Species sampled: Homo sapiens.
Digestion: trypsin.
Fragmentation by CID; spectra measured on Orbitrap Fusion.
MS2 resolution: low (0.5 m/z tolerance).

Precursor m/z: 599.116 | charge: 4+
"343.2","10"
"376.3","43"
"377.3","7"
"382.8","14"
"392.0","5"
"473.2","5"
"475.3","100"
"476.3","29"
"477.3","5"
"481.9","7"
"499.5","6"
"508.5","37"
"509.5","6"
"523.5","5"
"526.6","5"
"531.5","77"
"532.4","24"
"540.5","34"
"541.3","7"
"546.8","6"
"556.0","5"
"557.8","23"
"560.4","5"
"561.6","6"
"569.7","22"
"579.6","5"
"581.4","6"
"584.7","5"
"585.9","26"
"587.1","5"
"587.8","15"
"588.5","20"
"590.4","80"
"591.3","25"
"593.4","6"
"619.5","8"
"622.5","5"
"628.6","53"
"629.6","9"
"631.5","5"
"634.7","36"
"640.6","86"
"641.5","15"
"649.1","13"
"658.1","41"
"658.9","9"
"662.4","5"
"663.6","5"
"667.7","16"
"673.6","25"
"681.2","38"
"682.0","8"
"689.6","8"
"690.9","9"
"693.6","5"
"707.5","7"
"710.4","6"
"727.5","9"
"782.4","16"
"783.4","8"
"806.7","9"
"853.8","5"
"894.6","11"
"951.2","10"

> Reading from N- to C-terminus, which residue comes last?
The residue is lysine (K).

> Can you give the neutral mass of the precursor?
The m/z less the proton mass (1.00728), all multiplied by 4, is 2392.435 Da.

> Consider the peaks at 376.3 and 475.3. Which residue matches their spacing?
gap=99.0; residue=valine (V); residue mass=99.1

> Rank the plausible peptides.
[TMT6plex]-IPPSSAPTVLSVPAGTTIVK[TMT6plex] 99%

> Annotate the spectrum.
475.3 [y2]; 640.6 [b11^2]; 376.3 [y1]; 658.1 [y11^2]; 681.2 [b12-H2O^2]; 508.5 [y8^2]; 476.3 [y2+i]; 557.8 [y9^2]; 588.5 [y3]; 782.4 [b6]; 649.1 [y11-H2O^2]; 894.6 [b17-H2O^2]; 951.2 [b18-H2O^2]; 343.2 [b1]; 806.7 [y14^2]; 783.4 [b6+i]; 689.6 [y4]; 377.3 [y1+i]; 707.5 [y12^2]

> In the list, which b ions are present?
b1, b6 and b11.

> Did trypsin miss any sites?
The peptide contains none.

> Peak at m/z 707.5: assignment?
It is y12^2 at m/z 707.5: the last 12 residues (VLSVPAGTTIVK), charge 2+.

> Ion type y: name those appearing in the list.
y1, y2, y3, y4, y8, y9, y11, y12 and y14.